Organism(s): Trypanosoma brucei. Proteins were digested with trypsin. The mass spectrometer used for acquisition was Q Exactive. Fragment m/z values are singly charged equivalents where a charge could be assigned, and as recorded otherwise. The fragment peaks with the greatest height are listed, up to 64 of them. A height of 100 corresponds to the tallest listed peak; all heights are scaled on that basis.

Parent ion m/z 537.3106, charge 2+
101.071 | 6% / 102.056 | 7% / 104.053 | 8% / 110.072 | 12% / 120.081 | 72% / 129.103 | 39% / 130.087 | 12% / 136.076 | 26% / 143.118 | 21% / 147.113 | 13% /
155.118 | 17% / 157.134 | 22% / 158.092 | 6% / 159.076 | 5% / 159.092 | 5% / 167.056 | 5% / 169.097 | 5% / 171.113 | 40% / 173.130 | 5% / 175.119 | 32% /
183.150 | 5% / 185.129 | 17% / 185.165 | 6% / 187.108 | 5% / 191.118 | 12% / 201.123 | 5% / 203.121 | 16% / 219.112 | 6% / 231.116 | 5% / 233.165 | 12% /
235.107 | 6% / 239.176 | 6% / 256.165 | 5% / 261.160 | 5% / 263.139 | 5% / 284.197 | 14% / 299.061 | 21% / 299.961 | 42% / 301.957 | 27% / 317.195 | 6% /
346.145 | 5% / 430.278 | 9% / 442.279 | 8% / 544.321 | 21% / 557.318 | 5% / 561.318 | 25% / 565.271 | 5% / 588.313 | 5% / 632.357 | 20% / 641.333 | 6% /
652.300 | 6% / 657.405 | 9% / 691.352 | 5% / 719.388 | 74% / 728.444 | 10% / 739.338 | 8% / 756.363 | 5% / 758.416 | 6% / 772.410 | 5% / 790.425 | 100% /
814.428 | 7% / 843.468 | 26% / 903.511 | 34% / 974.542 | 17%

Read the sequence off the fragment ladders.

Precursor (2+) at m/z 537.3106: neutral mass 1072.607 Da.

y ladder (C-terminus first), start = water + proton (19.018):
y1 175.119: +156.101 = R
y3 317.195: +142.076 = tentatively A + A
y4 430.278: +113.083 = L/I
y5 561.318: +131.040 = M
y6 632.357: +71.039 = A
y7 719.388: +87.031 = S
y8 790.425: +71.037 = A
y9 903.511: +113.086 = L/I
y10 974.542: +71.031 = A
Step from the last y ion to MH+: 99.07 = V

b series from the N-terminal end, starting value H+ (1.007):
b2 171.113: +170.106 = tentatively A + V, or G + L/I, order unknown
b3 284.197: +113.084 = L/I

Together the steps give VALASAML{142.076}R, with each open stretch written as its mass. L = Leu or Ile.

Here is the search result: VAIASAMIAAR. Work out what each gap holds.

- AA: calculated 142.074, observed 142.076
The whole peptide comes to 1072.606 Da, against 1072.607 measured.

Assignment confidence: firm, 99%
Annotation:
| m/z | ion |
|---|---|
| 104.05 | imm(M) |
| 143.12 | a2 |
| 157.13 | internal AI-CO |
| 158.09 | y1-NH3 |
| 159.08 | internal AS |
| 171.11 | b2 |
| 175.12 | y1 |
| 185.13 | internal AI |
| 256.17 | internal AIA |
| 284.20 | b3 |
| 317.20 | y3 |
| 430.28 | y4 |
| 561.32 | y5 |
| 632.36 | y6 |
| 719.39 | y7 |
| 772.41 | y8-H2O |
| 790.43 | y8 |
| 903.51 | y9 |
| 974.54 | y10 |